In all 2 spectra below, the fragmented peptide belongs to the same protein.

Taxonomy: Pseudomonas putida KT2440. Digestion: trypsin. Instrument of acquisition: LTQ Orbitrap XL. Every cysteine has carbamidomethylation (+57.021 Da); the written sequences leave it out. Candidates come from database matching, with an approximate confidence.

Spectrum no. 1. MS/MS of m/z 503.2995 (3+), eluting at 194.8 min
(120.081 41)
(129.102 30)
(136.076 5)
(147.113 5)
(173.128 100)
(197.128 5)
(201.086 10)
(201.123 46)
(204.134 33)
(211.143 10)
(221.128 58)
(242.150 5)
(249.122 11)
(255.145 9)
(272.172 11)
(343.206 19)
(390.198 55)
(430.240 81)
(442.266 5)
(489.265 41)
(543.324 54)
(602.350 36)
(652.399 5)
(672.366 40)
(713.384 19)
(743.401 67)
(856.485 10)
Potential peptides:
  TVVAAPLIAELSAPR (99%)
Fragment matches:
(120.081 41) ?
(129.102 30) ?
(136.076 5) ?
(147.113 5) ?
(173.128 100) a2+
(197.128 5) ?
(201.086 10) int. AE
(201.123 46) b2+
(204.134 33) ?
(211.143 10) int. PL
(221.128 58) ?
(242.150 5) int. VAA
(249.122 11) ?
(255.145 9) y2-NH3+
(272.172 11) y2+
(343.206 19) y3+
(390.198 55) ?
(430.240 81) y4+
(442.266 5) b5+
(489.265 41) ?
(543.324 54) y5+
(602.350 36) ?
(652.399 5) b7+
(672.366 40) y6+
(713.384 19) ?
(743.401 67) y7+
(856.485 10) y8+

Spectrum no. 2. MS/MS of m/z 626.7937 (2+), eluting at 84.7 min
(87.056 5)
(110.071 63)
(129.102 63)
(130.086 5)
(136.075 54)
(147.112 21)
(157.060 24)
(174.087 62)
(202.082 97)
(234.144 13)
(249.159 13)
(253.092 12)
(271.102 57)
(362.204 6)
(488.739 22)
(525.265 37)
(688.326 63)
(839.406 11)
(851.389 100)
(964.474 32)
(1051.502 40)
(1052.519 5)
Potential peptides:
  NSSLYYYQSK (99%)
Fragment matches:
(87.056 5) a1+
(110.071 63) ?
(129.102 63) y1-H2O+
(130.086 5) y1-NH3+
(136.075 54) imm(Y)
(147.112 21) y1+
(157.060 24) ?
(174.087 62) a2+
(202.082 97) b2+
(234.144 13) y2+
(249.159 13) ?
(253.092 12) ?
(271.102 57) b3-H2O+
(362.204 6) y3+
(488.739 22) ?
(525.265 37) y4+
(688.326 63) y5+
(839.406 11) ?
(851.389 100) y6+
(964.474 32) y7+
(1051.502 40) y8+
(1052.519 5) ?

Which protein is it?
Alpha-2-macroglobulin (yfhM, Q88QC4).